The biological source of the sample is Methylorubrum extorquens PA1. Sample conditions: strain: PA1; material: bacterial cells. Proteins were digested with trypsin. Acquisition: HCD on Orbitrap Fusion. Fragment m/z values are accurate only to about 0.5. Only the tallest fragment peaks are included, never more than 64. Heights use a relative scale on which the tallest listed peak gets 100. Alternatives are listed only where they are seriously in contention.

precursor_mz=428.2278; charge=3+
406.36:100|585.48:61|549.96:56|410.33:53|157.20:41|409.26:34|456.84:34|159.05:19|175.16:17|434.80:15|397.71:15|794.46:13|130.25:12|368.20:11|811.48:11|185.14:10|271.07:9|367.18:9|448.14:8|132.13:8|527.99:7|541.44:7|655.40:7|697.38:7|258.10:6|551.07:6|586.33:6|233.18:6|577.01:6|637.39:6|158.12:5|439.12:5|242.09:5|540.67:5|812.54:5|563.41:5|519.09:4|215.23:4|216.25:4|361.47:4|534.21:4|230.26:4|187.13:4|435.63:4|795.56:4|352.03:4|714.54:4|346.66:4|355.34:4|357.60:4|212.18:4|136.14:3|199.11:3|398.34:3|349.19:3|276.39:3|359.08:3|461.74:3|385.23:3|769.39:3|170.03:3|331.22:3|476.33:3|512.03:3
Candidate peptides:
  LAWTPYGYRR (99%)
PTMs: none | Molecular formula: C61H87N17O14 | Calculated monoisotopic mass: 1281.6618 Da | Error: -0.2 ppm | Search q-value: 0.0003 | Precursor neutral mass: 1281.662 Da | Residues whose order the peaks leave open: P5-Y8
Assignments: [(136.14, "imm. Y"), (157.20, "a2"), (159.05, "imm. W"), (175.16, "y1"), (185.14, "b2"), (331.22, "y2"), (367.18, "y8+++ or b6++"), (406.36, "y6++"), (456.84, "y7++"), (549.96, "y8++"), (585.48, "y9++"), (794.46, "y6-NH3"), (795.56, "y6-NH3 isotope"), (811.48, "y6"), (812.54, "y6 isotope")]